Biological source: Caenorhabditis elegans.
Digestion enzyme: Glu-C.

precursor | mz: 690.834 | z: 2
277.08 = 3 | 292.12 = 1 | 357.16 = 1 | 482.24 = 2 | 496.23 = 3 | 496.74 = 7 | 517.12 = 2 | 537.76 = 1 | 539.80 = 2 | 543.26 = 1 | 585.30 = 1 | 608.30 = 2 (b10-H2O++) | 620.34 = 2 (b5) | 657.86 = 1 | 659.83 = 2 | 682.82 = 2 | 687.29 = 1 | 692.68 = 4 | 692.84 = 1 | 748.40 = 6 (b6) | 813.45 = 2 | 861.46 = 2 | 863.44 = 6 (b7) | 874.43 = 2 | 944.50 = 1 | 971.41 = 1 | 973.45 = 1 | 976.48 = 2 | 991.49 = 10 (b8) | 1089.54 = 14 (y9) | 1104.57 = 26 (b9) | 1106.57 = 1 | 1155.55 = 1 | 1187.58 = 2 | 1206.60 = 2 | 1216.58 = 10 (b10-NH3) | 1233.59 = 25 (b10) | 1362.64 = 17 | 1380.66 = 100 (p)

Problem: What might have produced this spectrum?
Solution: YQSKLQDQIEE
ID confidence: high

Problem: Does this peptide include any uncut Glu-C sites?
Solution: 1 left uncut: after E10.

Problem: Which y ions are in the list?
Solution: y9.

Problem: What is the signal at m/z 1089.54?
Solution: m/z 1089.54 is due to y9, that is, the last 9 residues (SKLQDQIEE), charge 1+.

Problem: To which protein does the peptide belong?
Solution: Lamin-1 (lmn-1, Q21443), residues 251 to 261.